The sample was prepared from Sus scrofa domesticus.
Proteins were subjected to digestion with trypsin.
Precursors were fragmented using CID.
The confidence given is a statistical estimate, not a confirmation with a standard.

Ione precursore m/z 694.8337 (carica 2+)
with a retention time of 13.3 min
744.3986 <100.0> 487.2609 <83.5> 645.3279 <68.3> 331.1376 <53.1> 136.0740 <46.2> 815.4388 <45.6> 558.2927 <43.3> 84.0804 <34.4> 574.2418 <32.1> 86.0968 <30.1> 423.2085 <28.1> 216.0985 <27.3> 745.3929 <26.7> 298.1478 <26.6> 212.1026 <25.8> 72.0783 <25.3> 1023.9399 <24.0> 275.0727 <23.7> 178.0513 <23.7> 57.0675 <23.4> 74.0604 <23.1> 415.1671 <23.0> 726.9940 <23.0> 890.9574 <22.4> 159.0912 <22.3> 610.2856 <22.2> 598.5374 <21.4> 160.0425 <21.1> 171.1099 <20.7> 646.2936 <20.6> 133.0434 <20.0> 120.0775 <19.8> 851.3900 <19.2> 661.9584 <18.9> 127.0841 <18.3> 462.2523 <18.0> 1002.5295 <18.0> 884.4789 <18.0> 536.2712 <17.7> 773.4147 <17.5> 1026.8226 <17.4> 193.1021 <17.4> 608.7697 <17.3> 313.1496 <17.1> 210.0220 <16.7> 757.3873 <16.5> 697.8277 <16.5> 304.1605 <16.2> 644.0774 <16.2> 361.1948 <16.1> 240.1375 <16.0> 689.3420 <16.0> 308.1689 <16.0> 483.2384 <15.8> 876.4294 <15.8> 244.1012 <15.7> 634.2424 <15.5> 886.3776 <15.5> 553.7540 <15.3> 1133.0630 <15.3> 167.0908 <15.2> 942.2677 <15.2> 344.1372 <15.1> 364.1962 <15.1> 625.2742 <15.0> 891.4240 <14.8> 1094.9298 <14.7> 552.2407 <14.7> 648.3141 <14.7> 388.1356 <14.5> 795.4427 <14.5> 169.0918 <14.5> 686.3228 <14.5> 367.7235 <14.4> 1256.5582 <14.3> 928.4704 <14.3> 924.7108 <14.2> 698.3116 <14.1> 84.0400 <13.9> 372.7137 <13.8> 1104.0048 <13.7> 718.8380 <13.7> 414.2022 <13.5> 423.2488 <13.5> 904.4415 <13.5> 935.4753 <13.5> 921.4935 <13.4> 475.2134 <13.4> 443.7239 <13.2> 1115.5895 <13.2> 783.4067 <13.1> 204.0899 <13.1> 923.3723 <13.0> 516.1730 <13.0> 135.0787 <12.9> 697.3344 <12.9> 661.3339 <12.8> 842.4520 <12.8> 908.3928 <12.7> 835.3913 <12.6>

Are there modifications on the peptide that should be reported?
Yes, the peptide carries carbamidomethylation on C3.

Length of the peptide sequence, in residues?
A total of 14 residues.

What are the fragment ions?
- y5, 487.2609
- y6 +A, 558.2927
- y7 +S, 645.3279
- y8 +V, 744.3986
- y9 +A, 815.4388
- b2 +LG, 171.1099
- b3 +C[+57.0215], 331.1376
- b5 +GW, 574.2418
- y8-NH3++, 364.1962
- precursor-NH3++, 686.3228
- int GSA, 216.0985
- int SAPG, 313.1496
- V immonium, 72.0783
- L/I immonium, 86.0968
- C(cam) immonium, 133.0434
- W immonium, 159.0912

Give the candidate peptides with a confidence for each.
LGC[+57.0215]GWAVSAPGSAR, 0.99

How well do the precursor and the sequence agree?
Using the theoretical m/z of 694.8406, one obtains an error of -9.9 ppm.